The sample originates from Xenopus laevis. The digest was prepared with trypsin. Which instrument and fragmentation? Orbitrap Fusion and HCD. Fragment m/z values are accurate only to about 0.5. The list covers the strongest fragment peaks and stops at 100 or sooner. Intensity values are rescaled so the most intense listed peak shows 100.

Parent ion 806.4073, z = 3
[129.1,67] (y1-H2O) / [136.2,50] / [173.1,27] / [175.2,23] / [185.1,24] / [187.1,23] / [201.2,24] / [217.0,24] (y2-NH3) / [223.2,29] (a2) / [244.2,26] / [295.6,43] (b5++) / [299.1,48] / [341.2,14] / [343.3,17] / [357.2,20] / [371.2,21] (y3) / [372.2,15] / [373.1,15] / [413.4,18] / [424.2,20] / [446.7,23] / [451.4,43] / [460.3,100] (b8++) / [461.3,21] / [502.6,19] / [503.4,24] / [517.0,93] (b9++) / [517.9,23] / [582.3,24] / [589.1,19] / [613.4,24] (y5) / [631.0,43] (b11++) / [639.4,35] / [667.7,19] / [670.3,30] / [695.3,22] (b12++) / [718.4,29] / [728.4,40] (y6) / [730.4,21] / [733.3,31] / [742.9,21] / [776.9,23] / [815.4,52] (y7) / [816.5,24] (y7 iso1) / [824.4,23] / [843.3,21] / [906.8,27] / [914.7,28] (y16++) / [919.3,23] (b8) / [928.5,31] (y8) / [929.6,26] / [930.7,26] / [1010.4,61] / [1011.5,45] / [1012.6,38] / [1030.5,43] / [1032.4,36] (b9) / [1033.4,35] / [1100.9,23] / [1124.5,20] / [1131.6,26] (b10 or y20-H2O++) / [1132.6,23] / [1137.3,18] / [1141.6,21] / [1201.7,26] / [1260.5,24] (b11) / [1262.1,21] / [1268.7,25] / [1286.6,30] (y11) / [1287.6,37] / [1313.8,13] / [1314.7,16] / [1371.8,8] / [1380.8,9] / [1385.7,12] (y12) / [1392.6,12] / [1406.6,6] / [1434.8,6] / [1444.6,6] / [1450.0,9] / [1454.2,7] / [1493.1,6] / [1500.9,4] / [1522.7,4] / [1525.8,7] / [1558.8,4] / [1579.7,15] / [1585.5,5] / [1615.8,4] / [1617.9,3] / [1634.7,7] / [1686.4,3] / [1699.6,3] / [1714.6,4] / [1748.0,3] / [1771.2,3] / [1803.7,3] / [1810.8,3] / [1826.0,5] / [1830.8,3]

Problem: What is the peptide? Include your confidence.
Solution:
1. HLSDHLSELVEQTLSDLEHSK (90%)

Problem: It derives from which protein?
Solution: U5 small nuclear ribonucleoprotein 200 kDa helicase (snrnp200.S, A0A1L8GS40), residues 1779 to 1799.

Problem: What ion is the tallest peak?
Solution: The peak at m/z 460.3 is assigned to b8++, which represents the first 8 residues (HLSDHLSE), charge 2+.